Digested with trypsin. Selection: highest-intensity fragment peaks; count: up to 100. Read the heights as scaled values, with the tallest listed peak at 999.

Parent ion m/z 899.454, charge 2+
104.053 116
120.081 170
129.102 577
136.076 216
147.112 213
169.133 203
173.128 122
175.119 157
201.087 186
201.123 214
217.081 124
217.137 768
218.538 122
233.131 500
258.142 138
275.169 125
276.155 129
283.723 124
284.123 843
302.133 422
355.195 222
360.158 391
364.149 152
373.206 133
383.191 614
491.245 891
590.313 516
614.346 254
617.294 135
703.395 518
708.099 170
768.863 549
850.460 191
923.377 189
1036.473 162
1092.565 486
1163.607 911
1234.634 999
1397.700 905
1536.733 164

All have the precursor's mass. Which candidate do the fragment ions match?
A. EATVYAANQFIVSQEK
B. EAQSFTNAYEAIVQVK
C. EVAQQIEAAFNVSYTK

Option A.

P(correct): 0.99
Fragment annotation: 120.081 (imm. F); 129.102 (y1-H2O); 136.076 (imm. Y); 147.112 (y1); 173.128 (int TV-CO); 201.087 (b2); 201.123 (int TV); 258.142 (y2-H2O); 276.155 (y2); 284.123 (b3-H2O); 302.133 (b3); 383.191 (b4-H2O); 491.245 (y4); 590.313 (y5); 617.294 (b6-H2O); 703.395 (y6); 850.460 (y7); 1092.565 (y9); 1163.607 (y10); 1234.634 (y11); 1397.700 (y12)